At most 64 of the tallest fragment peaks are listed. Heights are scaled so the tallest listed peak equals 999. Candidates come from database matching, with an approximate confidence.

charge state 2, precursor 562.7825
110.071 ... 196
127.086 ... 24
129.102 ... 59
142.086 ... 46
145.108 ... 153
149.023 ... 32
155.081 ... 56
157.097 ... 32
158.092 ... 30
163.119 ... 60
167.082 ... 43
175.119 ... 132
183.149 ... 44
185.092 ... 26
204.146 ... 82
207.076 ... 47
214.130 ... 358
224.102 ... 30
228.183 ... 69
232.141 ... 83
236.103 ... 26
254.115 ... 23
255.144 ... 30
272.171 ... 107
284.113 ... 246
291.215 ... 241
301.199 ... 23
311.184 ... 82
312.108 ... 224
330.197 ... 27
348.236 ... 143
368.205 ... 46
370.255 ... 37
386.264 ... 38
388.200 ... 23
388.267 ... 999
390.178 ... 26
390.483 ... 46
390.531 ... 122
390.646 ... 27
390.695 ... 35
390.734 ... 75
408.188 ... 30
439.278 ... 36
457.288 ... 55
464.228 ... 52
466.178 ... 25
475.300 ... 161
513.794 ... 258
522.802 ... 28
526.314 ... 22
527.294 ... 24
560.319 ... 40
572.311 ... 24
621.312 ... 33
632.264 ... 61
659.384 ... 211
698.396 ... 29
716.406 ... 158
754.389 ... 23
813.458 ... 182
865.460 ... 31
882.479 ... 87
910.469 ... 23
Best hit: [iTRAQ4plex]-S[Phospho]PGPSSPK[iTRAQ4plex]
Reliability: 0.99
Next best: none
Mods: an iTRAQ 4-plex tag on the N-terminus, phosphorylation on S1 and an iTRAQ 4-plex tag on K8
Error: -1.2 ppm
Share of listed intensity explained: 57%
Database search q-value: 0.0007
Protein match: LIM domain kinase 2 (LIMK2, P53671)
Order not fixed by the main ion series: P4-S5
What each peak is:
291.22 y1 +K[iTRAQ4plex]
388.27 y2 +P
475.30 y3 +S
659.38 y5 +PS
330.20 y5++
716.41 y6 +G
813.46 y7 +P
312.11 b1 +[iTRAQ4plex]-S[Phospho]
466.18 b3 +PG
370.26 y2-H2O
457.29 y3-H2O
698.40 y6-H2O
311.18 b2-H3PO4
368.21 b3-H3PO4
284.11 a1
513.79 precursor-H3PO4++
127.09 PG-CO internal
155.08 PG internal
157.10 PS-CO internal
167.08 PS-H2O internal
185.09 PS internal
145.11 tag ion

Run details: organism=Homo sapiens. Recorded for this sample: strain: HCT116; material: cells; extract: IMAC phosphopeptide enrichment; itraq mix: metastatic clone (116, 117) and non-metastatic parent clone (114, 115). The digest was prepared with trypsin. The spectra were recorded on LTQ Orbitrap Velos.